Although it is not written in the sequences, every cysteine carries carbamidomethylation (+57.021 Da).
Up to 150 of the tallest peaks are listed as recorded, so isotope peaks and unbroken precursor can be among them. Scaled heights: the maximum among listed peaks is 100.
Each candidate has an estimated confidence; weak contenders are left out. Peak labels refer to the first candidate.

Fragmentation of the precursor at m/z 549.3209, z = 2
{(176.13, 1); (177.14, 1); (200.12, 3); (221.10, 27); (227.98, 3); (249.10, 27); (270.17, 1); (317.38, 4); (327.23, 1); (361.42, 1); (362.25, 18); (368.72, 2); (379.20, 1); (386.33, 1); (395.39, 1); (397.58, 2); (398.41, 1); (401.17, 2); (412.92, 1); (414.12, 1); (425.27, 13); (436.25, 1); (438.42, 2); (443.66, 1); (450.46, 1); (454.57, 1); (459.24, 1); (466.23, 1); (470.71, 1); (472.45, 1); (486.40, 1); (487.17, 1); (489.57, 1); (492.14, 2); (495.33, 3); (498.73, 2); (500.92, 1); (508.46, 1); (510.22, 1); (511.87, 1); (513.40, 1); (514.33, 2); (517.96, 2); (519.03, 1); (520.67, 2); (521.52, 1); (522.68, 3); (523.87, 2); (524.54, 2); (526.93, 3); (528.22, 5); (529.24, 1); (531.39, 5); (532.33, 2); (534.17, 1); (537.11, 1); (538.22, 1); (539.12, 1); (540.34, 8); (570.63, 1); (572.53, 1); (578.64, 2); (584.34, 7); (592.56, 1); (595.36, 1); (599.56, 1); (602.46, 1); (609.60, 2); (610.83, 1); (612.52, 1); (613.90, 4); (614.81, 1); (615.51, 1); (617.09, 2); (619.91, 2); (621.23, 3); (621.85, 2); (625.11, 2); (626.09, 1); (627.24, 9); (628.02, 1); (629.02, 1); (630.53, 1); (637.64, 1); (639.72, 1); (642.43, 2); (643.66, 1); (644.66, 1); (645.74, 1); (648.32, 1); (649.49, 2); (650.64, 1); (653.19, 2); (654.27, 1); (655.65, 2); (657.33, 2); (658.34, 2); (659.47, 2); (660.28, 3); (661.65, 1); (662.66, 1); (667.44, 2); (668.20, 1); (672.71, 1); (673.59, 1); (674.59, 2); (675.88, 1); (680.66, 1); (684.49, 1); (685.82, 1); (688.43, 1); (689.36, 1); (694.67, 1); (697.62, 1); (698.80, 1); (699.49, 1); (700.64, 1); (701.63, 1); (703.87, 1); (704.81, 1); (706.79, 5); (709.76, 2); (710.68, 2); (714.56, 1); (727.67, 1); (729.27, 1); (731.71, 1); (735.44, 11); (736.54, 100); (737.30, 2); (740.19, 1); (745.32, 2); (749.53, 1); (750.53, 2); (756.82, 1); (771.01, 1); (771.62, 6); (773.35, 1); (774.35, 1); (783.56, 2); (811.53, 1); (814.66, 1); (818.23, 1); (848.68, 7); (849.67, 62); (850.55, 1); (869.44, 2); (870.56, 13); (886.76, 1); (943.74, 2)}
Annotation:
* 736.54 = y6
* 849.67 = y7 +L
* 425.27 = y7^2
* 249.10 = b2 +TF
* 362.25 = b3 +L
* 221.10 = a2
* 540.34 = precursor-18^2
* 850.55 = y7 M+1
Sequences that fit:
1. TFLPELIEK(+8) - firm
Mods: a heavy SILAC label on K9; Chemical formula: C46[13C]6H84N8[15N]2O15; Theoretical neutral mass: 1096.6260 Da; Cleavages seen: 2 of 8; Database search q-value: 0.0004; Protein: Isoprenyl transferase (uppS, P60476); Residues: 102-110; Species: Staphylococcus aureus; Order not shown by the fragments: T1-F2, P4-K9

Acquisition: The sample analysed here came from Staphylococcus aureus subsp. aureus str. Newman. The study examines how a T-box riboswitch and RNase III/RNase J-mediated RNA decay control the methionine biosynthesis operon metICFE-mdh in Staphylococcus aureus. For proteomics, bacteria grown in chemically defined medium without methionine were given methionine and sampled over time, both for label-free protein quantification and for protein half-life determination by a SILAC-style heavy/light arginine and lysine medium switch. Peptides were generated by digestion with trypsin. Note that fragmentation was by CID. Fragments were measured at unit resolution, so match them within 0.5 m/z.